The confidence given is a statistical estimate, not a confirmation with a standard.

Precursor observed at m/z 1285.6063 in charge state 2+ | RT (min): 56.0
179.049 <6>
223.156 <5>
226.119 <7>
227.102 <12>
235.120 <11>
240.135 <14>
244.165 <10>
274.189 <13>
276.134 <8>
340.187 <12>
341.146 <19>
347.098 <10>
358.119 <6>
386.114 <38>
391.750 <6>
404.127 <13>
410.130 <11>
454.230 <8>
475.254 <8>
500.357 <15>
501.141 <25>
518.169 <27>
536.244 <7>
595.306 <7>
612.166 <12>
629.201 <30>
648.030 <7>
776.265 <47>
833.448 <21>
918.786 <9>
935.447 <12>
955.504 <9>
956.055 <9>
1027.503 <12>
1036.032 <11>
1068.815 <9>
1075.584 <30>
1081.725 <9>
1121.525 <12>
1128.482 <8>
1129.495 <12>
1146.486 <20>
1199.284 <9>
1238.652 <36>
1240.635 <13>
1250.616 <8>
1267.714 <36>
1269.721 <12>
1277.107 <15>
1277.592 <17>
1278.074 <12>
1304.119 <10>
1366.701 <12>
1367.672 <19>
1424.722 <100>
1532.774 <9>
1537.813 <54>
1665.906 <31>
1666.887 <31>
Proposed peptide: [-17.0265]-QNC[+57.0215]DQFEKLGEYGFQNELIVR
Posterior probability: 99%
Not ruled out: none close
Modifications: cyclisation to pyroglutamate on the N-terminus and carbamidomethylation on C3; Formula: C113H168N30O37S; Matched intensity: 58%; Cleavages seen: 12 of 20; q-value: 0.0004; Measured neutral mass: 2569.198 Da
Ions assigned:
179.049 <6> <unassigned>
223.156 <5> <unassigned>
226.119 <7> <unassigned>
227.102 <12> <unassigned>
235.120 <11> <unassigned>
240.135 <14> <unassigned>
244.165 <10> <unassigned>
274.189 <13> <y2>
276.134 <8> <internal QF>
340.187 <12> <unassigned>
341.146 <19> <unassigned>
347.098 <10> <unassigned>
358.119 <6> <a3>
386.114 <38> <b3>
391.750 <6> <unassigned>
404.127 <13> <internal C[+57.0215]DQ>
410.130 <11> <unassigned>
454.230 <8> <unassigned>
475.254 <8> <unassigned>
500.357 <15> <y4>
501.141 <25> <b4>
518.169 <27> <internal NC[+57.0215]DQ>
536.244 <7> <unassigned>
595.306 <7> <unassigned>
612.166 <12> <b5-NH3>
629.201 <30> <b5>
648.030 <7> <unassigned>
776.265 <47> <b6>
833.448 <21> <y14++>
918.786 <9> <unassigned>
935.447 <12> <unassigned>
955.504 <9> <unassigned>
956.055 <9> <unassigned>
1027.503 <12> <unassigned>
1036.032 <11> <unassigned>
1068.815 <9> <unassigned>
1075.584 <30> <y9>
1081.725 <9> <unassigned>
1121.525 <12> <unassigned>
1128.482 <8> <b9-H2O>
1129.495 <12> <b9-H2O 13C>
1146.486 <20> <b9>
1199.284 <9> <unassigned>
1238.652 <36> <y10>
1240.635 <13> <unassigned>
1250.616 <8> <unassigned>
1267.714 <36> <unassigned>
1269.721 <12> <unassigned>
1277.107 <15> <precursor-NH3++>
1277.592 <17> <unassigned>
1278.074 <12> <unassigned>
1304.119 <10> <unassigned>
1366.701 <12> <unassigned>
1367.672 <19> <y11>
1424.722 <100> <y12>
1532.774 <9> <unassigned>
1537.813 <54> <y13>
1665.906 <31> <y14>
1666.887 <31> <unassigned>

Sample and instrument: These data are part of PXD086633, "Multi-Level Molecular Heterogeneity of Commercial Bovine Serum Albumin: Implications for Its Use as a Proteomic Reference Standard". Sample source (organism): Bos taurus. Denatured in 6 M guanidine-HCl with DTT, alkylated with iodoacetamide, desalted, trypsin digested overnight (50:1), C18 desalted; 1 pmol analysed by nanoflow LC-MS/MS on a Q Exactive. Sample conditions: material: commercial serum albumin preparation; commercial source: VWR; extract: reduced, carbamidomethylated, trypsin digest. Protein cleavage by trypsin. Instrument and fragmentation method: Q Exactive, HCD.